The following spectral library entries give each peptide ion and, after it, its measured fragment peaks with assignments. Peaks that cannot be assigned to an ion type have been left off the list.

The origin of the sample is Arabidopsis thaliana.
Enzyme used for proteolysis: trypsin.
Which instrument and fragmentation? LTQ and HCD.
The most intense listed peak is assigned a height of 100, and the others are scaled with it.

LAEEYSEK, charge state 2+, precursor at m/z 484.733
102.055: 13 [imm E], 129.102: 46 [y1-18], 130.086: 26 [y1-17], 136.075: 100 [imm Y], 147.113: 50 [y1]
157.133: 75 [a2], 185.128: 42 [b2], 258.145: 12 [y2-18], 259.092: 6 [int EE], 276.156: 13 [y2]
363.185: 21 [y3], 526.251: 18 [y4], 655.293: 13 [y5], 766.324: 10 [y6-18], 784.332: 41 [y6]
855.372: 44 [y7]
Estimated confidence: confident, 99%

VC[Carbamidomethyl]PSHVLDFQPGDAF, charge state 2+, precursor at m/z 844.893
101.071: 10 [imm Q], 110.071: 11 [imm H], 120.081: 17 [imm F], 166.086: 14 [y1], 232.111: 8 [a2]
237.122: 8 [y2], 260.106: 23 [b2], 270.108: 81 [int PGD], 341.145: 68 [int PGDA], 421.221: 7 [int PSHV]
506.224: 100 [y5], 581.248: 10 [b5], 649.331: 9 [int PSHVLD], 680.316: 21 [b6], 793.402: 9 [b7]
908.428: 11 [b8], 1055.497: 13 [b9], 1183.555: 32 [b10]
Estimated confidence: confident, 99%

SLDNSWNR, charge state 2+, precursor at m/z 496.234
173.128: 100 [a2], 175.119: 17 [y1], 183.113: 2 [b2-18], 201.123: 20 [b2], 202.082: 2 [int NS]
229.118: 3 [int LD], 272.135: 2 [y2-17], 289.164: 4 [y2], 316.150: 3 [b3], 475.241: 8 [y3]
562.270: 9 [y4], 659.290: 2 [y5-17], 676.315: 17 [y5], 773.325: 2 [y6-18], 774.319: 9 [y6-17]
791.342: 42 [y6]
Estimated confidence: confident, 99%